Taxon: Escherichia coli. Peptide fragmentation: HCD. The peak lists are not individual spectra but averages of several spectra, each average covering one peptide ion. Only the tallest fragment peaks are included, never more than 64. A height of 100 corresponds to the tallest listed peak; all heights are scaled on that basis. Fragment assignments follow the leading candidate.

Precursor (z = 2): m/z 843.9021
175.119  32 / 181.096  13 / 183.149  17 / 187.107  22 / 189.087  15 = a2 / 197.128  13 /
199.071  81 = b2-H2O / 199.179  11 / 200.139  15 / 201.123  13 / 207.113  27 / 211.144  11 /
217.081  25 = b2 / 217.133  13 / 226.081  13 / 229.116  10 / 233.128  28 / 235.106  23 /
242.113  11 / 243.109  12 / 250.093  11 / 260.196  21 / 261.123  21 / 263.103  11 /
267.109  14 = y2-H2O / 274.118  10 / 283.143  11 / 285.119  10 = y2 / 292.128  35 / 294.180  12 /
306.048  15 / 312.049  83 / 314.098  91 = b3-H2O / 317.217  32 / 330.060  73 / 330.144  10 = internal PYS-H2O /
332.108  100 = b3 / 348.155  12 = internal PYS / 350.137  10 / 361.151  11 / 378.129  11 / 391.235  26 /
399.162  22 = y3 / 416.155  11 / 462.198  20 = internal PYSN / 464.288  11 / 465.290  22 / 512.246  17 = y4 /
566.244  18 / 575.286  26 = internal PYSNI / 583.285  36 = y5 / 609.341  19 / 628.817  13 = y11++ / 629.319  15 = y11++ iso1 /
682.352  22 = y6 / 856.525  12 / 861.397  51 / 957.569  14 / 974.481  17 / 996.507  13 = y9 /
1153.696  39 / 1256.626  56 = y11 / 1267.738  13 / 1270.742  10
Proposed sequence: DTDVPYSNIVALNEH
Match probability: 0.99
Runners-up: none found
Modifications: none
Elemental formula: C73H111N19O27
Monoisotopic mass: 1685.7897 Da
Explained intensity: 40%
Bond coverage: 9 of 14
Residues the ladder does not order: D1-T2, P5-Y6, S7-I9, E14-H15